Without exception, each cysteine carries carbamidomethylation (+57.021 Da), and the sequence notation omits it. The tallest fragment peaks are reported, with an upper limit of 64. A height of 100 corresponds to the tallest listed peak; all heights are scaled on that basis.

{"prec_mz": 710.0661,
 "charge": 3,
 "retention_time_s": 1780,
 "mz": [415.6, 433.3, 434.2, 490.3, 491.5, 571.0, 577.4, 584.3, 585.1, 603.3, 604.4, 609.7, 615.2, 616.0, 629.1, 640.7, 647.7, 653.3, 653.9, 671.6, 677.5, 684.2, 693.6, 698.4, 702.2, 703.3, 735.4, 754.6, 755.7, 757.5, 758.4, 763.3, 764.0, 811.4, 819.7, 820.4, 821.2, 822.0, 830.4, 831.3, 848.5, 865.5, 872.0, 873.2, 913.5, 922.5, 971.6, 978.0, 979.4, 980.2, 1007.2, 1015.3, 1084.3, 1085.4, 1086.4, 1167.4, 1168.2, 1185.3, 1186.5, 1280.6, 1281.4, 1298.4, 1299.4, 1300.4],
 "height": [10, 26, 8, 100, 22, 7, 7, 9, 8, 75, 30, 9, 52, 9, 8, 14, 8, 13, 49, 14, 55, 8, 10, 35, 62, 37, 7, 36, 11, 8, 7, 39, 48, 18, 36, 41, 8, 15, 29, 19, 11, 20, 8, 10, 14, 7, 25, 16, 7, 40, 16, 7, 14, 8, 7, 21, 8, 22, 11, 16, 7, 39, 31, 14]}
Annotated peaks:
y4+	433.3
y5+ +G	490.3
y6+ +L	603.3
y7+ +V	702.2
y8+ +K	830.4
y12++	629.1
y13++ +E	693.6
y14++ +K	757.5
y17+++ +SGA	577.4
y19++ +DN	979.4
y20++ +A	1015.3
b7+	615.2
b10+ +KEV	971.6
b15++	763.3
b16++ +L	820.4
b17++ +G	848.5
b20++ +GSN	978.0
b12-H2O++	584.3
b15-H2O++	754.6
y4+ M+1	434.2
y6+ M+1	604.4
y7+ M+1	703.3
y8+ M+1	831.3
Peptide: VADNSGAKEVLTIKVLGGSNR (prob. 99%)
Calculated monoisotopic mass: 2127.1648 Da; Error: +5.5 ppm; Share of listed intensity explained: 48%; Cleavages seen: 13 of 20; From protein: Large ribosomal subunit protein uL14 (rplN, A0A2T5IP84); Observed mass: 2127.176 Da

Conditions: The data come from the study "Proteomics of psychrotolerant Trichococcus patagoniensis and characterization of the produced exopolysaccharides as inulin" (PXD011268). This one is from Trichococcus patagoniensis. Sample details: strain: DSM 18806T; material: cells; treatment: growth at 0 °C; extract: French press lysate, in-gel tryptic digest; fraction: gel slice d. The peptides result from digestion with trypsin. The fragmentation method was CID, and the measurements were made on LTQ Orbitrap. Expect fragment mass errors of up to 0.5 m/z.